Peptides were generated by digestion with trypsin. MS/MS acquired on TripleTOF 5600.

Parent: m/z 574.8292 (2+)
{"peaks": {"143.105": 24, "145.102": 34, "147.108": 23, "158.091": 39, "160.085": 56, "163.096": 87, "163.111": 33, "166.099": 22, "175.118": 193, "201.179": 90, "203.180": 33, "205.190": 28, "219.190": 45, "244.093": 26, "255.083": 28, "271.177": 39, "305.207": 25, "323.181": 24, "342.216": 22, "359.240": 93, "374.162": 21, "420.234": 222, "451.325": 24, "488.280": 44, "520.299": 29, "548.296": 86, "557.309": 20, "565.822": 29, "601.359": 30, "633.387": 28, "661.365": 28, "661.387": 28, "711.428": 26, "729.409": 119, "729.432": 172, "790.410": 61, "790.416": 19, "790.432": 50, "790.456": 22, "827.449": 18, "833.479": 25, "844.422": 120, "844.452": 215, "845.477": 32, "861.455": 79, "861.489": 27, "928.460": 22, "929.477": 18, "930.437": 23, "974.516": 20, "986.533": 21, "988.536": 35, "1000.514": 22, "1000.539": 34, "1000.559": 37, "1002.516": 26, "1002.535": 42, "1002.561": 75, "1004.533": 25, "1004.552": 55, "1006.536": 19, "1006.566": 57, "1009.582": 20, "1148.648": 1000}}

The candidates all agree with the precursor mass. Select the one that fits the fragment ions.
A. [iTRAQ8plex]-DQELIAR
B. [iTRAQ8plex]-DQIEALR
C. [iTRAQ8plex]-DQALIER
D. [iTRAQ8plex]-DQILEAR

B

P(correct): 0.99
Labelled peaks: p+ 1148.648, b1+ 420.234, y1+ 175.118, y6+ 729.432, b5-NH3+ 844.422, y3+ 359.240, b2+ 548.296, b5+ 861.455, b4+ 790.432, y4+ 488.280, y2-NH3+ 271.177, y1-NH3+ 158.091, y5+ 601.359, a2+ 520.299, p-H2O++ 565.822, a3+ 633.387, b3+ 661.387, y6-H2O+ 711.428, y3-NH3+ 342.216